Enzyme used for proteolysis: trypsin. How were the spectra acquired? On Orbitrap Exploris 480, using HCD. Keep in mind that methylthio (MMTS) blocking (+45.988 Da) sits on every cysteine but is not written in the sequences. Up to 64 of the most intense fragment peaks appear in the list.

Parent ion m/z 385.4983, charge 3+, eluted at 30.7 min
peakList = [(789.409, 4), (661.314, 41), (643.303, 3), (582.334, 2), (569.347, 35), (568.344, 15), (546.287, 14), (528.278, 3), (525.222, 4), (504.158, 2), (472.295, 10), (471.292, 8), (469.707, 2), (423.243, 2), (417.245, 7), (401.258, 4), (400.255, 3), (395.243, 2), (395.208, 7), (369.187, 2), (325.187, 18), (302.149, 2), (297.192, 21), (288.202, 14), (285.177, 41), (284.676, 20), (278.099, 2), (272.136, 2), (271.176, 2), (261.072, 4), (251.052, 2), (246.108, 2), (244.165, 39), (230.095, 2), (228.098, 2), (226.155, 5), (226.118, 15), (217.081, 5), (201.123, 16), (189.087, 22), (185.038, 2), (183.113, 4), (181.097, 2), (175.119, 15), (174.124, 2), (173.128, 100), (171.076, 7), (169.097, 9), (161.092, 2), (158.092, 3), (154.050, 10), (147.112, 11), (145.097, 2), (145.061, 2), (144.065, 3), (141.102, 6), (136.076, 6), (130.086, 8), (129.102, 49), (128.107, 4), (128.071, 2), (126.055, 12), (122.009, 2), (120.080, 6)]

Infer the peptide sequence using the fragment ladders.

Precursor: m/z 385.4983; charge: 3+; neutral mass: 1153.473 Da.

y series read C-terminus first; origin at water plus a proton (19.018):
y1 175.119: +156.101 = R
y2 288.202: +113.083 = L/I
y3 417.245: +129.043 = E
y4 546.287: +129.042 = E
y5 661.314: +115.027 = D
y6 789.409: +128.095 = K
Taking the last y ion from MH+ leaves 365.07 = an unresolved gap

Together the steps give [gap 365.07]KDEELR, with each open stretch written as its mass. Leu and Ile weigh the same, so both are written L.

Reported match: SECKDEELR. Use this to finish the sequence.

365.07 = SEC[Methylthio] (calculated 365.072)
The whole peptide comes to 1153.474 Da, against 1153.473 measured.

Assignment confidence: very strong
Ions assigned: 158.092 -> y1-NH3+; 175.119 -> y1+; 189.087 -> a2+; 217.081 -> b2+; 271.176 -> y2-NH3+; 288.202 -> y2+; 395.208 -> y6++; 417.245 -> y3+; 469.707 -> y7++; 525.222 -> y8-H2O++; 528.278 -> y4-H2O+; 546.287 -> y4+; 643.303 -> y5-H2O+; 661.314 -> y5+; 789.409 -> y6+